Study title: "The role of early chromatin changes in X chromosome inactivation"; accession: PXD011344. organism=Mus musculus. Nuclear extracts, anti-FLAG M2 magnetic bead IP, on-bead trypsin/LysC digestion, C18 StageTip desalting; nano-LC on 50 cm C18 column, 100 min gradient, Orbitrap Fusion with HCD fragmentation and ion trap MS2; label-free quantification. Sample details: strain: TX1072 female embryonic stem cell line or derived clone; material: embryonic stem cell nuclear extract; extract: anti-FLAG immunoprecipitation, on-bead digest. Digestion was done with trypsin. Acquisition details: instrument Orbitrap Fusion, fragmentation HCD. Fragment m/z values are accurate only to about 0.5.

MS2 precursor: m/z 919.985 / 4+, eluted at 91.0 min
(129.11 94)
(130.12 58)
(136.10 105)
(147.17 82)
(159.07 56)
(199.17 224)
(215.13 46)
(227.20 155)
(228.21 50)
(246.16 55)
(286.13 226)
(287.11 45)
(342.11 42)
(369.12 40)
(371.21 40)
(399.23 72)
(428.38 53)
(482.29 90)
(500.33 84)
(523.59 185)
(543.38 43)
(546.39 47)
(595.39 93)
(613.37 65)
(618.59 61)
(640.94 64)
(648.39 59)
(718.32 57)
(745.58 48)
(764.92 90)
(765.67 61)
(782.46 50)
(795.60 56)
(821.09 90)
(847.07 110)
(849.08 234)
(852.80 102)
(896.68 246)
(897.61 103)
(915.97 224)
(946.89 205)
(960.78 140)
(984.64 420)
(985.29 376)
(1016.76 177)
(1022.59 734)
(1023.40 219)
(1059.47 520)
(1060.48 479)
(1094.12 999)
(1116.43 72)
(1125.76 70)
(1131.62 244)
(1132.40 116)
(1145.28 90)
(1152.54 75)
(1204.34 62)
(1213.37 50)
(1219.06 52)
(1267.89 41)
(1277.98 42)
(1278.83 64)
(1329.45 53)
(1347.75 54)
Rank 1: GDILTLLNSTNKDWWKVEVNDRQGFVPAAYVK
Probability: 0.99
Not ruled out: -
Modifications: none
Molecular formula: C168H258N44O49
Matched intensity: 35%
Backbone bonds with an ion: 15 of 31
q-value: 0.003
Species: Mus musculus
Order not shown by the fragments: G1-I3, L7-N8, S9-K12, V19-D21, R22-V26, P27-Y30
Peak assignments:
y1-H2O 129.11
imm Y 136.10
y1 147.17
imm W 159.07
y2 246.16
b3 286.13
a4 371.21
b4 399.23
b5-H2O 482.29
b5 500.33
b6-H2O 595.39
b6 613.37
y11++ 618.59
y17+++ 640.94
y6 648.39
y19+++ 764.92
y14++ 782.46
y15++ 847.07
y16++ 896.68
y24+++ 946.89
y17++ 960.78
y26+++ 1022.59
y29+++ 1131.62
y20++ 1204.34